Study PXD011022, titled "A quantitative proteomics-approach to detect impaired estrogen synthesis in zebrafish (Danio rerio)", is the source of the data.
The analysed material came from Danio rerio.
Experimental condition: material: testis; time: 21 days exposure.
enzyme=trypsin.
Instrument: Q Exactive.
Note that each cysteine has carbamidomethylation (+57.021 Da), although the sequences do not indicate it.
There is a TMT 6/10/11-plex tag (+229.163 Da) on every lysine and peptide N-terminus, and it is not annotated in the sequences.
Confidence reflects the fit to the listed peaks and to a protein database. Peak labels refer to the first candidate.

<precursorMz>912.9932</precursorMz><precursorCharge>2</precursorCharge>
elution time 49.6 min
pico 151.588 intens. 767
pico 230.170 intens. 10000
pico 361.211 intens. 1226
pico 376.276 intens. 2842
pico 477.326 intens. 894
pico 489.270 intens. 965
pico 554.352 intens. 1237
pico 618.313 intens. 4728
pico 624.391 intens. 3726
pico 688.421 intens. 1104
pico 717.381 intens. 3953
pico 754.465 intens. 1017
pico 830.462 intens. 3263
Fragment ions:
  230.170 whole tag
  361.211 b1
  376.276 y1
  477.326 y2
  489.270 b2
  618.313 b3
  624.391 y3
  717.381 b4
  830.462 b5
Putative peptide: MQEVLAGQDFTK
Probability: 0.99
Modifications: only the fixed ones
Monoisotopic mass: 1823.9857 Da
Precursor mass error: -7.6 ppm
Protein match: EH domain-containing protein 1 (ehd1b, Q66HW2)
Residues: 358-369
Taxon: Danio rerio
Residues whose order the peaks leave open: A6-D9